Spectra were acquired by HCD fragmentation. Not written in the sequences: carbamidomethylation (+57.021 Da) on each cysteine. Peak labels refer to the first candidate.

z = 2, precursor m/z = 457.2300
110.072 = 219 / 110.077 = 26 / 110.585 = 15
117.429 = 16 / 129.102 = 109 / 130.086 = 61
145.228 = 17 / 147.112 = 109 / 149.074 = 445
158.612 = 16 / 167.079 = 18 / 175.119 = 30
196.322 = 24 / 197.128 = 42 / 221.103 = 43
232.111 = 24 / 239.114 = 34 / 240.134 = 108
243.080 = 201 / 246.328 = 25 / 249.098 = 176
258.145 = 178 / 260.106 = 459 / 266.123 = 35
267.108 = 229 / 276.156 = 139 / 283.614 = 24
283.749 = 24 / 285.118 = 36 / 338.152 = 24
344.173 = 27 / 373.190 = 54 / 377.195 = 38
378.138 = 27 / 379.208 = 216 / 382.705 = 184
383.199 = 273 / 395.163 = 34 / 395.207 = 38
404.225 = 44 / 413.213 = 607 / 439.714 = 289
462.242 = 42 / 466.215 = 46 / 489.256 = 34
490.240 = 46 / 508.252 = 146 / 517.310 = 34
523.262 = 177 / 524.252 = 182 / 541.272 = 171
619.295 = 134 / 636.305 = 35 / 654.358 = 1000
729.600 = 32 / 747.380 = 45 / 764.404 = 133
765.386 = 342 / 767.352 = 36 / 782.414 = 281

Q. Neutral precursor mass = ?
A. Multiplying (m/z − 1.00728) by 2 gives a neutral mass of 912.445 Da.

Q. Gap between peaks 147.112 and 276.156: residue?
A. Gap 129.044: glutamate (E), residue mass 129.043.

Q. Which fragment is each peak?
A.
* 654.358 = y5
* 413.213 = y3
* 260.106 = b2
* 765.386 = y6-NH3
* 782.414 = y6
* 383.199 = y6-NH3^2
* 267.108 = internal HE
* 110.072 = H immonium
* 379.208 = internal LQH
* 243.080 = b2-NH3
* 382.705 = y6-H2O^2
* 258.145 = y2-H2O
* 523.262 = y4-H2O
* 249.098 = internal HE-H2O
* 541.272 = y4
* 508.252 = internal LQHE
* 276.156 = y2
* 764.404 = y6-H2O
* 147.112 = y1
* 129.102 = y1-H2O
* 130.086 = y1-NH3
* 373.190 = b3
* 395.207 = y3-H2O
* 767.352 = b6
* 266.123 = internal QH
* 239.114 = internal HE-CO
* 232.111 = a2

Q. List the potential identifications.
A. MQLQHEK
Reliability: 0.99

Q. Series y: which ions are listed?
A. y1, y2, y3, y4, y5 and y6.

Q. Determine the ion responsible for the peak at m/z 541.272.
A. m/z 541.272 = y4; the last 4 residues (QHEK), charge 1+.

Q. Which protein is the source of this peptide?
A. Coiled-coil domain-containing protein 6 (CCDC6, Q16204), residues 150 to 156.

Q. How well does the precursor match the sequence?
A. We calculate m/z 457.2316, so the error is -3.6 ppm.